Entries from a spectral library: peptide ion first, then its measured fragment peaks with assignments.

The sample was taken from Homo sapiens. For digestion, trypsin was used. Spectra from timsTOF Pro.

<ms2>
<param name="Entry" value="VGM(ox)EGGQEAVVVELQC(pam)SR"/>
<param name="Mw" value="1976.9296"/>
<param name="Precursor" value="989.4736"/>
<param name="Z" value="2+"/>
<mz_array>275.1451 277.0917 304.1376 328.0986 433.1802 436.1972 445.1741 546.2444 549.2353 564.2535 626.2838 641.3247 658.2581 675.2771 677.3379 705.2574 740.3190 776.3160 786.3124 789.3346 802.4030 804.3156 806.3817 811.3623 838.9203 857.3364 875.3598 887.2237 889.4444 895.9631 902.6852 905.4510 907.4449 910.4376 912.4308 928.8805 931.9155 940.4452 957.4006 957.4716 958.3989 963.4843 974.4285 980.4624 980.9595 981.4731 991.4368 991.9603 1004.5139 1006.5091 1025.5145 1028.5521 1073.4904 1103.5791 1104.6042 1172.5406 1172.5778 1173.5714 1174.5612 1174.6085 1174.6354 1202.6697 1303.6548 1304.6747</mz_array>
<intensity_array>7 11 9 7 20 34 7 8 8 33 10 9 8 22 48 10 11 23 7 6 6 36 91 8 8 6 43 7 8 7 8 92 13 7 11 6 7 10 9 27 10 6 76 14 25 19 10 16 100 23 7 7 34 17 7 11 7 8 14 10 10 7 18 7</intensity_array>
<ion>"" "" "b3" "" "b4" "y3" "" "y4-H2O" "" "y4" "" "" "b7-NH3" "b7" "y5" "" "b8-CH4SO" "" "b8-H2O" "" "" "b8" "y6" "b9-CH4SO" "" "b9-H2O" "b9" "" "" "" "" "y7" "" "" "" "" "" "" "b10-NH3" "prec-CH4SO++" "b10-NH3 iso1" "" "b10" "prec-H2O++" "prec-NH3++" "" "" "" "y8" "" "" "" "b11" "y9" "" "" "b12" "b12 iso1" "" "" "y10" "" "y11" ""</ion>
</ms2>
Chance of being right: 99%

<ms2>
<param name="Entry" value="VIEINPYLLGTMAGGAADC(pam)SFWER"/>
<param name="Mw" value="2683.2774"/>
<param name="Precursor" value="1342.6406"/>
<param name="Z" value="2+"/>
<mz_array>292.1041 342.2026 357.1803 455.2850 456.2447 456.2968 460.2474 488.2398 490.2430 541.3300 569.3318 601.3645 637.3059 666.3832 682.4210 700.4052 716.3570 724.3415 731.3829 828.4761 829.4432 898.3872 914.5364 926.4980 929.4310 942.5276 958.5425 1013.4087 1015.4025 1028.6184 1055.6115 1058.4783 1059.0083 1059.4895 1084.4476 1086.4507 1095.6146 1096.6044 1112.6349 1115.5078 1115.9939 1140.0168 1155.4854 1172.5894 1196.6669 1212.5074 1213.6729 1237.0604 1237.5677 1269.5250 1326.1426 1326.7009 1333.6283 1340.5419 1340.5798 1346.7178 1416.7498 1417.7758 1471.5819 1573.6755 1600.8522 1629.6680 1630.6676 1630.7074</mz_array>
<intensity_array>5 22 7 19 9 6 5 10 47 16 100 5 9 11 8 6 5 17 6 6 29 13 8 5 6 65 5 25 5 8 75 14 7 30 22 11 7 5 15 10 13 5 8 5 7 17 10 8 35 36 6 8 24 13 25 6 8 7 13 7 5 31 40 7</intensity_array>
<ion>"" "b3" "" "b4" "" "" "" "" "y3" "a5" "b5" "" "y4" "b6" "" "" "" "y5" "" "" "b7" "y6" "a8" "" "" "b8" "" "y7" "" "" "b9" "y19++" "" "" "y8" "" "b10-NH3" "" "b10" "y20++" "" "" "y9" "" "b11-NH3" "y10" "b11" "" "" "y11" "" "b12-H2O" "prec-H2O++" "" "y12" "" "" "" "y13" "" "b16" "y15" "y15 iso1" ""</ion>
</ms2>
Chance of being right: 99%

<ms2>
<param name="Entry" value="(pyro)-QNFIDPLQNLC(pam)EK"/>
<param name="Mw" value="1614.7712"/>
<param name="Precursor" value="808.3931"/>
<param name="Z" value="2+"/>
<mz_array>314.1730 341.1843 345.1577 372.1508 373.1533 376.1888 441.2073 442.2305 443.2374 450.2016 453.2546 458.2416 485.2388 486.2346 487.2666 500.2554 508.2686 522.2579 531.2111 549.2998 563.2847 565.7844 566.3256 570.3326 579.2881 580.3050 584.3015 624.3079 634.8016 677.3347 699.3199 702.3716 709.4362 714.3723 730.2674 740.3633 775.4628 788.3765 789.3677 789.4583 798.4373 804.4211 805.3845 810.4160 822.4310 874.4633 918.4714 921.4901 937.4813 973.5142 986.4837 1003.5540 1005.5572 1015.5217 1034.5593 1077.5499 1112.5377 1130.5492 1131.5474 1133.6063 1133.6365 1135.6299 1162.5928 1289.6393</mz_array>
<intensity_array>10 10 15 8 34 20 10 7 9 32 7 49 17 24 6 6 31 9 6 8 11 7 8 6 10 6 6 7 7 22 6 10 8 6 6 6 6 8 6 7 11 7 29 9 7 8 9 14 6 6 6 13 9 100 23 16 7 52 54 9 6 7 7 17</intensity_array>
<ion>"" "" "a3" "" "b3" "internal-FID" "" "" "" "y3" "" "a4" "" "b4" "" "" "y8++" "" "" "" "y4" "y9++" "internal-PLQNL" "" "" "" "" "" "" "y5" "" "" "" "" "" "" "" "" "" "" "" "" "y6" "" "" "" "y7" "" "" "" "" "" "" "y8" "" "" "y9-H2O" "y9" "y9 iso1" "" "" "" "" ""</ion>
</ms2>
Chance of being right: 99%